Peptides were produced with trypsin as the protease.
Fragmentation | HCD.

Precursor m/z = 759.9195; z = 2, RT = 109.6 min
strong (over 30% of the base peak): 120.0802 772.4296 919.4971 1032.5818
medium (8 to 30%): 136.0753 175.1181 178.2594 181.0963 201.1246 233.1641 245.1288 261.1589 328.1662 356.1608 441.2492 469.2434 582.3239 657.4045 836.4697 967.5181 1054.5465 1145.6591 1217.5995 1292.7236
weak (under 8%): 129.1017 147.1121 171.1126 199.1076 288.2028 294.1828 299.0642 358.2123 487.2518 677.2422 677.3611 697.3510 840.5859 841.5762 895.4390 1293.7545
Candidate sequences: {"EPFLLFDANAILR": "almost certain, 99%"}
Modified residues: none
Matched intensity: 64%
Cleavages seen: 8 of 12
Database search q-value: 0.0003
Assigned peaks: 120.0802 immonium F; 175.1181 y1+; 199.1076 a2+; 233.1641 internal FL-CO; 245.1288 internal PF; 261.1589 internal FL; 288.2028 y2+; 356.1608 b3-H2O+; 358.2123 internal PFL; 469.2434 b4-H2O+; 487.2518 b4+; 582.3239 b5-H2O+; 657.4045 y6+; 772.4296 y7+; 919.4971 y8+; 1032.5818 y9+; 1145.6591 y10+; 1292.7236 y11+